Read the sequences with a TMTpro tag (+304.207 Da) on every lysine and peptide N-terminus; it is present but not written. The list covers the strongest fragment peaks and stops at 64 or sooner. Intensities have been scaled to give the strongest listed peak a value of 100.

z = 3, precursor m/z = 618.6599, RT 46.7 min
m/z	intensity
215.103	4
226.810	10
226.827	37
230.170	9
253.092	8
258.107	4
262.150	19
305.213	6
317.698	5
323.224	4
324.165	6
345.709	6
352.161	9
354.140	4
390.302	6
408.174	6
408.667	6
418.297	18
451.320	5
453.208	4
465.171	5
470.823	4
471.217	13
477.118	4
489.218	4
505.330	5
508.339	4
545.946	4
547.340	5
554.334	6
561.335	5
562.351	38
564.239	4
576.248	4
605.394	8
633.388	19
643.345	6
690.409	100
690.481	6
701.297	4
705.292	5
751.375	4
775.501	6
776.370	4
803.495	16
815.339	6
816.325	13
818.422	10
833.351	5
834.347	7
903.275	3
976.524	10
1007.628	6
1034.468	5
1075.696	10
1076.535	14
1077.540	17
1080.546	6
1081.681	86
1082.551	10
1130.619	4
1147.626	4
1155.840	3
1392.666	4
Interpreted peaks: 305.213 [tag ion]; 324.165 [internal SHV]; 352.161 [internal VHD]; 354.140 [internal ESH]; 390.302 [a1]; 418.297 [b1]; 453.208 [y4-H2O]; 471.217 [y4]; 489.218 [internal HVHD]; 505.330 [b2]; 562.351 [b3]; 605.394 [a4]; 633.388 [b4]; 690.409 [b5]; 775.501 [a6]; 776.370 [y7-H2O]; 803.495 [b6]; 818.422 [b13(2+)]; 1147.626 [b9]
Assignment: ISGAGIQESHVHDVT
Confidence in the match: very strong
Modified residues: only the fixed ones
Elemental formula: C73[13C]7H129N21[15N]2O27
Precursor error: -1.4 ppm
Backbone bonds with an ion: 9 of 14
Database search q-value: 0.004
Observed mass: 1852.958 Da

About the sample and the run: Proteolysis: trypsin. Instrument of acquisition: Orbitrap Fusion Lumos.